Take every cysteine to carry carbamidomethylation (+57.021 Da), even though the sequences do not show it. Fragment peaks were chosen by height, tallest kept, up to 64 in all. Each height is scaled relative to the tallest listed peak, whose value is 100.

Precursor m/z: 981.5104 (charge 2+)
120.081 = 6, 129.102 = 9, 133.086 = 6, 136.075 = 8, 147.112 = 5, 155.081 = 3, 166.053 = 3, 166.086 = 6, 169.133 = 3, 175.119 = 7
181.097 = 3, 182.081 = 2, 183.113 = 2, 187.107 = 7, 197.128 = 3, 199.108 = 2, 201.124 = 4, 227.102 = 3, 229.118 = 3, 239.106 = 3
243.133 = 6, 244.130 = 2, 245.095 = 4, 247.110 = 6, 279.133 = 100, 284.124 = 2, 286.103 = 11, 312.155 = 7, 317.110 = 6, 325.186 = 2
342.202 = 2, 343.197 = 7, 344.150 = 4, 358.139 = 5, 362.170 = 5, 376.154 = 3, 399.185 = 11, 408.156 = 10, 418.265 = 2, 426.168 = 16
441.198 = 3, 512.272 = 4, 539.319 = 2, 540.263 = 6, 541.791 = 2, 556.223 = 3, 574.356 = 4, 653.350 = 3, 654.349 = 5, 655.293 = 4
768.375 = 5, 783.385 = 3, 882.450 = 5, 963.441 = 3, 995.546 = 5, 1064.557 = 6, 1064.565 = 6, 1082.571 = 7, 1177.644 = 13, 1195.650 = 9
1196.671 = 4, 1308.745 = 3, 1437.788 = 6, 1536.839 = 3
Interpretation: KVDPVDEVLSLLEVM(ox)PY, probability 0.98
Mods: oxidation on M15; Calculated monoisotopic mass: 1961.0067 Da; Cleavages seen: 13 of 16; Protein match: Nuclear valosin-containing protein-like (LOC118267430, A0A2H1WAY0); Protein positions: 517-533; Specificity: one end was not made by the enzyme; Residues whose order the peaks leave open: K1-D3, P4-V5
Peaks accounted for: {"136.08": "Y immonium", "169.13": "internal PV-28", "182.08": "y(1)", "183.11": "internal LS-18", "197.13": "internal PV", "201.12": "internal LS", "229.12": "internal EV", "243.13": "internal LE", "245.10": "internal M(ox)P", "247.11": "internal VM(ox)", "279.13": "y(2)", "312.16": "internal VDP", "325.19": "b(3)-18", "342.20": "internal EVL", "343.20": "b(3)", "362.17": "y(3)-64", "376.15": "internal EVM(ox)", "408.16": "y(3)-18", "426.17": "y(3)", "441.20": "internal PVDE", "539.32": "b(5)", "540.26": "internal PVDEV", "541.79": "b(10)^2+", "653.35": "internal PVDEVL", "654.35": "b(6)", "783.39": "b(7)", "882.45": "b(8)", "995.55": "b(9)", "1064.57": "b(10)-18", "1082.57": "b(10)", "1177.64": "b(11)-18", "1195.65": "b(11)", "1308.75": "b(12)", "1437.79": "b(13)", "1536.84": "b(14)"}

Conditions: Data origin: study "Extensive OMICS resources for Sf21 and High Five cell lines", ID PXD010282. The study's record names Spodoptera frugiperda and Trichoplusia ni. Experimental condition: strain: Sf21; material: cells; extract: tryptic peptides, high pH reversed-phase prefractionated; method: MaxQuant Andromeda peak list, HCD FTMS. The peptides result from digestion with trypsin. Peaks come from MaxQuant's processed lists, in which most multiply charged fragments are given as 1+.